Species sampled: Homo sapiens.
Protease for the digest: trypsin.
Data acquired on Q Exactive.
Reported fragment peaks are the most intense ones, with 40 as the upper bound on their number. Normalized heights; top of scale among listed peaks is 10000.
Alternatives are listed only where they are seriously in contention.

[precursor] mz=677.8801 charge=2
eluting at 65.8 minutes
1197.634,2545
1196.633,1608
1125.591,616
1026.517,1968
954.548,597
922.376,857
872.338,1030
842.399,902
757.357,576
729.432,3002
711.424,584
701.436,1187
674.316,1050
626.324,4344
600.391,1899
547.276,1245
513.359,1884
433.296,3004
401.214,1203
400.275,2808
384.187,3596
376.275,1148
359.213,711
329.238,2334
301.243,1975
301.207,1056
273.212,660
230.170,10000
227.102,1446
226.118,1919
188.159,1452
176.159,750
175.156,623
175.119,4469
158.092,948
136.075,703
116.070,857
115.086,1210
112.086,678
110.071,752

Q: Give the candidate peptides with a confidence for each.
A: (tmt)-VALSEPQPER
ID confidence: confident

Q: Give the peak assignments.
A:
Imm-R-NH3 112.086
y_1-NH3 158.092
y_1 175.119
internal PQ 226.118
internal EP 227.102
tag ion 230.170
a_1 301.243
b_1 329.238
y_3-NH3 384.187
b_2 400.275
y_3 401.214
b_3 513.359
b_4 600.391
y_5 626.324
a_5 701.436
b_5-H2O 711.424
b_5 729.432
y_7 842.399
b_7 954.548
y_9 1026.517

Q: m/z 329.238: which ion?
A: m/z 329.238 = b_1; the first residue (V), charge 1+.

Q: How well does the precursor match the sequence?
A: The expected m/z is 677.8800, making the error +0.1 ppm.

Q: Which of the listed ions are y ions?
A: y1, y3, y5, y7 and y9.